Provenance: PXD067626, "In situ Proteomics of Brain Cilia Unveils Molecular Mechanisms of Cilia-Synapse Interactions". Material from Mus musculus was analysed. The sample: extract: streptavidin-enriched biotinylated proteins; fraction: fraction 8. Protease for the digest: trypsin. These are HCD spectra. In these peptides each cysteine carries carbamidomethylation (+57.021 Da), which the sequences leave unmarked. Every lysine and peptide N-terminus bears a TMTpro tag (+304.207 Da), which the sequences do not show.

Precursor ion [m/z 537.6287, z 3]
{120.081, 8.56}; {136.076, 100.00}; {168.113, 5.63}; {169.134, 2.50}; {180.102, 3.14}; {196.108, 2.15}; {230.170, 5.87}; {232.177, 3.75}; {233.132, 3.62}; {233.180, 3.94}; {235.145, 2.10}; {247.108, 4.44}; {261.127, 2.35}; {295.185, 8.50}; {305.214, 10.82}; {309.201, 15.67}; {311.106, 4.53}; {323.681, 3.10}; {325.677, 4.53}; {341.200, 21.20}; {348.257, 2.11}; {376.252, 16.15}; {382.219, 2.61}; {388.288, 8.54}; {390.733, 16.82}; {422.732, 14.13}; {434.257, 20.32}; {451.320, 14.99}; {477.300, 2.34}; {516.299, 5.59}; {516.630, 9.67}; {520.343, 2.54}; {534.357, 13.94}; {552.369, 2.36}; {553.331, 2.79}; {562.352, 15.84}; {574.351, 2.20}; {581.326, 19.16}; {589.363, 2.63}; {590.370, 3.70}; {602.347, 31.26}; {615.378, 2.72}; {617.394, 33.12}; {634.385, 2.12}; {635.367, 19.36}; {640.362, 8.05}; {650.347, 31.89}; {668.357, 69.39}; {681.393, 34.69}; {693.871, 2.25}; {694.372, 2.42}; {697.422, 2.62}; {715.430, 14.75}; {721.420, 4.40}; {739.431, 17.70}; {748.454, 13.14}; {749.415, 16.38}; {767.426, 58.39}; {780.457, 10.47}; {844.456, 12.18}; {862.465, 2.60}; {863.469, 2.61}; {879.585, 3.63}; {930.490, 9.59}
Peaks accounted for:
* 120.081 = imm(F)
* 136.076 = imm(Y)
* 305.214 = tag ion
* 309.201 = y3-CH4SO++
* 311.106 = internal-YM(ox)
* 341.200 = y3++
* 390.733 = y4-CH4SO++
* 422.732 = y4++
* 434.257 = b1
* 451.320 = y1
* 516.299 = precursor-CH4SO+++
* 516.630 = precursor-CH4SO+++ 13C
* 534.357 = y2
* 553.331 = a2
* 581.326 = b2
* 617.394 = y3-CH4SO
* 640.362 = a3
* 650.347 = b3-H2O
* 668.357 = b3
* 681.393 = y3
* 739.431 = a4
* 749.415 = b4-H2O
* 767.426 = b4
* 780.457 = y4-CH4SO
* 844.456 = y4
* 930.490 = b5
Possible sequences: {"EFSVYM(ox)T(-h2o)K": 0.90}
Elemental formula: C62[13C]14H117N11[15N]4O20S; Calculated monoisotopic mass: 1609.8671 Da; Mass error: -1.8 ppm; Intensity explained: 72%; Species: Mus musculus; Order not shown by the fragments: none